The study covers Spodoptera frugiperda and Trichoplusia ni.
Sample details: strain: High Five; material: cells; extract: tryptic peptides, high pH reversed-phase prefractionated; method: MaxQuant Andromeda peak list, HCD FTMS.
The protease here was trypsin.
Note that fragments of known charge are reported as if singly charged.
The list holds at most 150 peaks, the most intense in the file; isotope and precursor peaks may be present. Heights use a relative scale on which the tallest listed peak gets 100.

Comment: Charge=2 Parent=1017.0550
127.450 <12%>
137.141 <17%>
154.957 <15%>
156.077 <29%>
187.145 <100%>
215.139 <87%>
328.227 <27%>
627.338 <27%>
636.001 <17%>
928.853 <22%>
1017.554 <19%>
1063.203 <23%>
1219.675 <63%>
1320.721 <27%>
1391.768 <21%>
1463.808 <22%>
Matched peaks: 156.077 -> y1 +H, 627.338 -> y6, 1219.675 -> y12, 1320.721 -> y13 +T, 1391.768 -> y14 +A, 215.139 -> b2 +TI, 328.227 -> b3 +L, 187.145 -> a2
What it could be:
  TILAGDAATSIAAHLSSLLAH, probability 0.90
Elemental formula: C89H149N25O29 | Precursor error: +0.1 ppm | Share of listed intensity explained: 72% | Protein's organism: Trichoplusia ni | Observed mass: 2032.095 Da | Order not shown by the fragments: T1-I2, A4-A7, S10-L15, S16-A20